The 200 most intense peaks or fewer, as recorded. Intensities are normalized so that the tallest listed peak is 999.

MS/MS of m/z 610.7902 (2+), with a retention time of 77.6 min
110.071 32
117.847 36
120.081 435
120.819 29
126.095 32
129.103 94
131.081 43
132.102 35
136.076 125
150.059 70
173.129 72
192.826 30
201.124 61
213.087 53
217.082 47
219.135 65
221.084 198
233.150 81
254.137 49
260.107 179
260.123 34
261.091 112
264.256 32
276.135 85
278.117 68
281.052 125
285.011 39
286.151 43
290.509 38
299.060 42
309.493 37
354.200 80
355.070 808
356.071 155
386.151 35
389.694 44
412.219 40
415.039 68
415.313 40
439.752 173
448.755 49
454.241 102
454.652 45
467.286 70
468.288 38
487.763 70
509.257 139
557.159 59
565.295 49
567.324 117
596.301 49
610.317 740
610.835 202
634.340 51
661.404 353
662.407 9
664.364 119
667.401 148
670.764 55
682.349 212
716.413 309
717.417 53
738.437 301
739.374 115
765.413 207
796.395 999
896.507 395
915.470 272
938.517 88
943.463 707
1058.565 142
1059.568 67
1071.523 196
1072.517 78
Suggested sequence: REPALDGGFQM (near certain)
PTMs: none
Chemical formula: C52H81N15O17S
Calculated monoisotopic mass: 1219.5656 Da
Precursor error: +0.2 ppm
Matched intensity: 35%
Cleavages seen: 8 of 10
Precursor neutral mass: 1219.566 Da
Peak labels: b8 = 796.395; b9 = 943.463; imm F = 120.081; a9 = 915.470; b6 = 682.349; b10 = 1071.523; y2-H2O = 260.107; b5 = 567.324; b7 = 739.374; y2-NH3 = 261.091; b4 = 454.241; y1 = 150.059; y2 = 278.117; b8-H2O++ = 389.694; b2 = 286.151

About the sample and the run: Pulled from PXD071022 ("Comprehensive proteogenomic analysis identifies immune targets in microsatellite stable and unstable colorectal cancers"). The material is from Homo sapiens. Sample conditions: material: primary tumor tissue (colon); clinical group: colorectal adenocarcinoma; extract: HLA class I peptides (W6/32 immunoprecipitation). The workflow contained no protease digestion step. The instrument was Orbitrap Ascend.